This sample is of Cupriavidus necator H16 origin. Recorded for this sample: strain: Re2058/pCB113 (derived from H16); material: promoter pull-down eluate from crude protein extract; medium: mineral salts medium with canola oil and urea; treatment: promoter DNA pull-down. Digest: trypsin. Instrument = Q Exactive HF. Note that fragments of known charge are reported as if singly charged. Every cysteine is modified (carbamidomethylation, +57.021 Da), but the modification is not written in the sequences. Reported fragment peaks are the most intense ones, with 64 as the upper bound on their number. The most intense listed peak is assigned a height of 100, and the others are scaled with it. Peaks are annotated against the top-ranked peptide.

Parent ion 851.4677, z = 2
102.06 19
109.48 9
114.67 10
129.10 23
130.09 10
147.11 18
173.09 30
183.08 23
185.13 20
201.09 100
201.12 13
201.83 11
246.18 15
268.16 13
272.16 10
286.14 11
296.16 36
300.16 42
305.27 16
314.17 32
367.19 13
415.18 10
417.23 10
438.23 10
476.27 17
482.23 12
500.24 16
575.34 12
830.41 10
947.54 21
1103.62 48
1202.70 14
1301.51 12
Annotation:
147.11: y1 +K
246.18: y2 +V
476.27: y4 +TE
575.34: y5 +V
947.54: y9
1202.70: y12 +VGV
201.09: b2 +EA
314.17: b3 +L
500.24: b5 +AD
129.10: y1-H2O
130.09: y1-NH3
183.08: b2-H2O
296.16: b3-H2O
482.23: b5-H2O
102.06: a1
173.09: a2
185.13: int(AL)
201.12: int(VT)
286.14: int(ADV)
300.16: int(LAD)
Peptide: EALADVGVTGLTVTEVK
Match confidence: secure, 99%
Elemental formula: C74H128N18O27; Monoisotopic mass: 1700.9196 Da; Mass error: +0.7 ppm; Explained intensity: 72%; Observed mass: 1700.921 Da